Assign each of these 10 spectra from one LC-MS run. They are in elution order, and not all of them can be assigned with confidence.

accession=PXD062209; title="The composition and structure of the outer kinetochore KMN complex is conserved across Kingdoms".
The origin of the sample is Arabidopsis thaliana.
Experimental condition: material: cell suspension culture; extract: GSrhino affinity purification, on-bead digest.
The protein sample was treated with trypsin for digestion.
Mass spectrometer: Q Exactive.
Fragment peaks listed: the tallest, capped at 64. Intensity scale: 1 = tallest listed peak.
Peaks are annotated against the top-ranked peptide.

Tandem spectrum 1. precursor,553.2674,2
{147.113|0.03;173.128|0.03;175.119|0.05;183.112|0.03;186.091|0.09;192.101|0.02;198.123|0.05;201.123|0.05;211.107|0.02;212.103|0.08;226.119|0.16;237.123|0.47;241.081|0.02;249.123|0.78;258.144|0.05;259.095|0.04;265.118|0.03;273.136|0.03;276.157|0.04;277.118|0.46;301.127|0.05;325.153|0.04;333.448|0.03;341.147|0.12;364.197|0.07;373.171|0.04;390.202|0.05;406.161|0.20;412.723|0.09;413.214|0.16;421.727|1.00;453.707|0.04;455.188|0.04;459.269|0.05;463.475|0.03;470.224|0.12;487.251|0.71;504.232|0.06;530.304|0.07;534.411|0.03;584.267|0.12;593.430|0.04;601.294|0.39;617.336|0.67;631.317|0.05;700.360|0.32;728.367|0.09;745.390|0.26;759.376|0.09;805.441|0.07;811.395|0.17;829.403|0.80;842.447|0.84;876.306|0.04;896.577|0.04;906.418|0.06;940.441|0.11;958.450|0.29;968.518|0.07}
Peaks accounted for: y1 175.119, y4(2+) 237.123, a2 249.123, b2 277.118, b3 406.161, y6 700.360, y7-H2O 811.395, y7 829.403, y8-H2O 940.441, y8 958.450
Possible peptides:
1. FEEINNSPR (prob. 65%)

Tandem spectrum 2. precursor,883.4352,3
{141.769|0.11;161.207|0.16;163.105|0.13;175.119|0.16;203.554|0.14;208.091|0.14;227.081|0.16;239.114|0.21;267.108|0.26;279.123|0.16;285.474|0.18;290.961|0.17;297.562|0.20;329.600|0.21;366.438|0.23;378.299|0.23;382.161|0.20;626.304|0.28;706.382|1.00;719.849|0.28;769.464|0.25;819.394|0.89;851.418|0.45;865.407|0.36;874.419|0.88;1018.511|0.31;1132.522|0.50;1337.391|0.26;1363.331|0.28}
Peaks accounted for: nothing assigned
Possible peptides: no confident match

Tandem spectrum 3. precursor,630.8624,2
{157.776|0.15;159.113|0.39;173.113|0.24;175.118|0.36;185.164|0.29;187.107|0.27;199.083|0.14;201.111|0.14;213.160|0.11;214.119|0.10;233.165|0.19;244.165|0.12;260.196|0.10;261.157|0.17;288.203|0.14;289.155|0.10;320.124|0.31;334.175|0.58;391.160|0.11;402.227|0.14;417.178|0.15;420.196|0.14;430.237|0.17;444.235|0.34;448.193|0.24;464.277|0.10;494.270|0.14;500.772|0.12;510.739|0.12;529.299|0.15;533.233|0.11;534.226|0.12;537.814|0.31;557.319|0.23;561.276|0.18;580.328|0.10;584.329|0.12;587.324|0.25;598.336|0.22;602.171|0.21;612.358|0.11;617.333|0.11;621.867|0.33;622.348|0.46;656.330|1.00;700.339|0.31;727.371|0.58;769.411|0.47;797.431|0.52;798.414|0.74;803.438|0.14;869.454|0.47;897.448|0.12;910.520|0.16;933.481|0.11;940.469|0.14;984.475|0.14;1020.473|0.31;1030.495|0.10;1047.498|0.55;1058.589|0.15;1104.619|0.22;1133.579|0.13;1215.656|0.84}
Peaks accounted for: nothing assigned
Possible peptides: not identified

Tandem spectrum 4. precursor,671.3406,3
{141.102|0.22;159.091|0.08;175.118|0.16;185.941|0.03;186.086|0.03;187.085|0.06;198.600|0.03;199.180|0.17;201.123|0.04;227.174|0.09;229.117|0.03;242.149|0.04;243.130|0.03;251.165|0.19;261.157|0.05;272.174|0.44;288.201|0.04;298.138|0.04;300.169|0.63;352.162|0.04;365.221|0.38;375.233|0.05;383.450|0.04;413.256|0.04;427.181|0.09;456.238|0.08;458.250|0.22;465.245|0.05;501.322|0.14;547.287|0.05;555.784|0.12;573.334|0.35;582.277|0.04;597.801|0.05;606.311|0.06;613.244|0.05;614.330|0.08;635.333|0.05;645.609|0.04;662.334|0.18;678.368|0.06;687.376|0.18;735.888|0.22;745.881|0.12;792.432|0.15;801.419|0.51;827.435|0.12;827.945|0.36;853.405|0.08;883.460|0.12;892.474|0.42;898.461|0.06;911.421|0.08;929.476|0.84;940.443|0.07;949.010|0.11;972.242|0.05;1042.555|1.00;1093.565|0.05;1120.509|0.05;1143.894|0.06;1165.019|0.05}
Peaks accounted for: nothing assigned
Possible peptides: unassigned

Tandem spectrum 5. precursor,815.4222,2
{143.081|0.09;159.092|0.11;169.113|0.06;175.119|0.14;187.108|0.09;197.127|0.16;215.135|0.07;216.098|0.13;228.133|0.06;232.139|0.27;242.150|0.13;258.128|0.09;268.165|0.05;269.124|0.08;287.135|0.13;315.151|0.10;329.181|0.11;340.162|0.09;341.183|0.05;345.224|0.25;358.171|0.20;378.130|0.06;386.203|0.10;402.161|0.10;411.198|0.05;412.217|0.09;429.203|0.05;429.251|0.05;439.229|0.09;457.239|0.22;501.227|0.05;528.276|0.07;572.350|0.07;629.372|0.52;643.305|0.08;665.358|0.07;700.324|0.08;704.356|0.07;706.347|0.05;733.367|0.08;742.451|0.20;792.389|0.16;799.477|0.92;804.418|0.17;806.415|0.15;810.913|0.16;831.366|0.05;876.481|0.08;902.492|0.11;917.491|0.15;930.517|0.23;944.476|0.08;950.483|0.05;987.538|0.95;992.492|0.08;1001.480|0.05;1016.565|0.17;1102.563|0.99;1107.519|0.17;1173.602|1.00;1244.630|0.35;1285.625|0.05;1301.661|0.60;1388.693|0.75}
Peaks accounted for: b2 143.081, y1 175.119, int. VS 187.108, int. SGA 216.098, int. NI 228.133, y2 232.139, b3 242.150, int. SGAA 287.135, b4 329.181, y3 345.224, b5 386.203, b6-H2O 439.229, b6 457.239, b7 528.276, y5 572.350, y6 629.372, b8 643.305, b9 700.324, y7 742.451, y8 799.477, precursor-H2O(2+) 806.415, b10 831.366, y9 930.517, y10 987.538, y11 1102.563, y12 1173.602, y13 1244.630, b15 1285.625, y14 1301.661, y15 1388.693
Possible peptides:
1. AAVSGAADGMGLGNILGR (prob. 90%)
Modified residues: none; Formula: C67H116N22O23S; Intensity explained: 73%; Bond coverage: 15 of 17

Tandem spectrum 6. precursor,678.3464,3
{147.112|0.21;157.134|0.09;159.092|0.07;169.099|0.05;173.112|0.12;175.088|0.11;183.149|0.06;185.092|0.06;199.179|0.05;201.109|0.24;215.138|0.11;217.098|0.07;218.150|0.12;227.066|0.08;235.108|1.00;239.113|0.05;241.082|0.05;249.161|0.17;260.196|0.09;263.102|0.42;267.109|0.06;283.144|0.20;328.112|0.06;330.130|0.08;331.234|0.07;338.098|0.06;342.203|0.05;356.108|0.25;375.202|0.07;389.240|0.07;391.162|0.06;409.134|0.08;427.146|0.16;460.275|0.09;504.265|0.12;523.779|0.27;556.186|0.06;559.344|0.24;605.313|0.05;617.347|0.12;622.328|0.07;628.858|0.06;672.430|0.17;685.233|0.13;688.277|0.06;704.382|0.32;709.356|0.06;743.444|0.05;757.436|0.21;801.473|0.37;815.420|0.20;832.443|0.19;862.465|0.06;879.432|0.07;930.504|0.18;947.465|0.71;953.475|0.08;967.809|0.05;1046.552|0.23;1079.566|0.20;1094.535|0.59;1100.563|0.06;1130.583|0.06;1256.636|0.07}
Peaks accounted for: nothing assigned
Possible peptides: no peptide assigned

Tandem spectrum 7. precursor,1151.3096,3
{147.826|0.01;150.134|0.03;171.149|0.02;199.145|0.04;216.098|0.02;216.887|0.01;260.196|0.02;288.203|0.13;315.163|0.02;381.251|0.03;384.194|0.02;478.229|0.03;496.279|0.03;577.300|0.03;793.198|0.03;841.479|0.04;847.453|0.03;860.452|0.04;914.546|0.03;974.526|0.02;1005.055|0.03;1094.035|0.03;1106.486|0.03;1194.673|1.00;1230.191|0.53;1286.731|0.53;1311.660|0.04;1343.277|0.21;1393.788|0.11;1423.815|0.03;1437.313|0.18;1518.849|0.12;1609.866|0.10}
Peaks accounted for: nothing assigned
Possible peptides: unidentified

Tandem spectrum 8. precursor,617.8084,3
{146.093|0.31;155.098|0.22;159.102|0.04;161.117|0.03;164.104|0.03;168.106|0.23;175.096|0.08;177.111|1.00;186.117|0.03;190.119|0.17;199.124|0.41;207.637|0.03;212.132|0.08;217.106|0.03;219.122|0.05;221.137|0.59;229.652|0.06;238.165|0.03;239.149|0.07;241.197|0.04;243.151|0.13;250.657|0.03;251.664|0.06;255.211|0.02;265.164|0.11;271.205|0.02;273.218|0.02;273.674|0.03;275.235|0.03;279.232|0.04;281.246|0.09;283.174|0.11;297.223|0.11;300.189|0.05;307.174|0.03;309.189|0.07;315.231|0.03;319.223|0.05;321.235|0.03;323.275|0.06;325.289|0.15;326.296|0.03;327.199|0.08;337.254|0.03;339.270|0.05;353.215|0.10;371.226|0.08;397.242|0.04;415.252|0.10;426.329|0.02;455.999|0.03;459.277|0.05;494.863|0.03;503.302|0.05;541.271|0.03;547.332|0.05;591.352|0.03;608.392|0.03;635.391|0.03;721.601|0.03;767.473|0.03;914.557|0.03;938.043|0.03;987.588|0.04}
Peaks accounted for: nothing assigned
Possible peptides: no peptide assigned

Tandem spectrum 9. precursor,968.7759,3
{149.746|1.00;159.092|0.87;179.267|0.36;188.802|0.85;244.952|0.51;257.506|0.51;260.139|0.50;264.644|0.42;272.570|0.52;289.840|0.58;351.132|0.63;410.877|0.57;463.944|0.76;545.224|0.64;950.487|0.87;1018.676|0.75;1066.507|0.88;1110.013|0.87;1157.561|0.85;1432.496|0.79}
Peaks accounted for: nothing assigned
Possible peptides: no confident match

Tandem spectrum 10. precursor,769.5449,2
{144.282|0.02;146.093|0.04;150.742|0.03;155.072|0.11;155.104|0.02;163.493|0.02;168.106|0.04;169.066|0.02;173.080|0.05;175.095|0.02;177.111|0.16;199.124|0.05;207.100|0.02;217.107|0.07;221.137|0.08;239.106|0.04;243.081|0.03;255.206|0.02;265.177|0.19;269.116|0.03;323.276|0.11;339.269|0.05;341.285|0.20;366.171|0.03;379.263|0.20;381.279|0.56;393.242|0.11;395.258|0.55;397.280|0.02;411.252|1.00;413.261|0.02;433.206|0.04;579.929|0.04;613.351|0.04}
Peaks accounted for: nothing assigned
Possible peptides: no peptide assigned